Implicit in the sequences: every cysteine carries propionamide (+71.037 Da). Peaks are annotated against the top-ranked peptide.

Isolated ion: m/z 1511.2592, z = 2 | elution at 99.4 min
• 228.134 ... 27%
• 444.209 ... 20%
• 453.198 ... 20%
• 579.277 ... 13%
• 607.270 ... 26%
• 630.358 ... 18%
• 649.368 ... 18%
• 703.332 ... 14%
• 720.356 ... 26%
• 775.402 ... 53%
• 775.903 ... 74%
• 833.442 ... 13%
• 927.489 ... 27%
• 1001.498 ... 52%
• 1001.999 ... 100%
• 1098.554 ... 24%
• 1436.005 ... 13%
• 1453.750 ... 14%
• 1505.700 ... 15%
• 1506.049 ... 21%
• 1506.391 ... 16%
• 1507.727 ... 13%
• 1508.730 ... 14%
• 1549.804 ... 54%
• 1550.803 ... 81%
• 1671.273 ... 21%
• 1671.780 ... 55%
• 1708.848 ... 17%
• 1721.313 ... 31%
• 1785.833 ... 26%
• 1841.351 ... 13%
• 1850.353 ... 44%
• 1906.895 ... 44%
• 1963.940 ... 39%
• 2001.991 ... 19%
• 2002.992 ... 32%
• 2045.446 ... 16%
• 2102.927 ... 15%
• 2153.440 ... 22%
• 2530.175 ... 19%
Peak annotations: 1507.73: y13, 1508.73: y13 isotope
Sequence: LKPECSTEELLSILSDAEEYTDLPVR
P(correct): 60%
Next best: something else [40%]

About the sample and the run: The sample is from Homo sapiens. The proteins underwent trypsin digestion. The measurements used Q Exactive HF as the mass spectrometer and HCD for fragmentation.